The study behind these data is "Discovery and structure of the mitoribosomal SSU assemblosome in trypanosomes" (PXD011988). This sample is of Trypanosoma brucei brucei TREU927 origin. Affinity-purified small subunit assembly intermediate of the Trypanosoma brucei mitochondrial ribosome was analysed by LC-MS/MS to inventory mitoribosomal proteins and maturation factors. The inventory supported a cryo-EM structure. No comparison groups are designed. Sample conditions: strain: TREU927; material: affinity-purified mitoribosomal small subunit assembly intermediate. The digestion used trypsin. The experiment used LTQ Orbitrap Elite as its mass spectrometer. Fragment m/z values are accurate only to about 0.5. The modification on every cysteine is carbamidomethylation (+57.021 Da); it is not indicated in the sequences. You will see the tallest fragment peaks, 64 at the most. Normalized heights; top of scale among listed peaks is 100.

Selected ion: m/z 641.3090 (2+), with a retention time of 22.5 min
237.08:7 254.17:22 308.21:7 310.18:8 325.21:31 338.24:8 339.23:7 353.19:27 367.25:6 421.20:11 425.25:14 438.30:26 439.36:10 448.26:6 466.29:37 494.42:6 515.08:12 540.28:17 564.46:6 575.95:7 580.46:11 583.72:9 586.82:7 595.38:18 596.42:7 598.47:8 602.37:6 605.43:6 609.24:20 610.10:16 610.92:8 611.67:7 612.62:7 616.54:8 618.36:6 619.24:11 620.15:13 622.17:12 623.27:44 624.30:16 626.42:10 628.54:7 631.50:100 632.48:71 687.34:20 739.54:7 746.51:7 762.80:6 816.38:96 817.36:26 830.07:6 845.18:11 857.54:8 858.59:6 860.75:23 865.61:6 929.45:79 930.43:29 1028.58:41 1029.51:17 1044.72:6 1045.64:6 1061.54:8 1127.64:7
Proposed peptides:
1. GPVVLEM(+15.99)DSYR | 99%
Modifications: oxidation on M7
Elemental formula: C55H88N14O19S
Mass error: -2.8 ppm
Intensity explained: 48%
Protein: pyruvate dehydrogenase (acetyl-transferring) (Tb10.389.0890, Q388X3)
Position in protein: 269-279
Fragment matches: 338.24 y2 | 425.25 y3 | 540.28 y4 | 687.34 y5 | 816.38 y6 | 929.45 y7 | 1028.58 y8 | 1127.64 y9 | 564.46 y9²⁺ | 254.17 b3 | 353.19 b4 | 466.29 b5 | 595.38 b6 | 857.54 b8 | 448.26 b5-H2O | 325.21 a4 | 438.30 a5 | 596.42 b6 iso1 | 817.36 y6 iso1 | 930.43 y7 iso1 | 1029.51 y8 iso1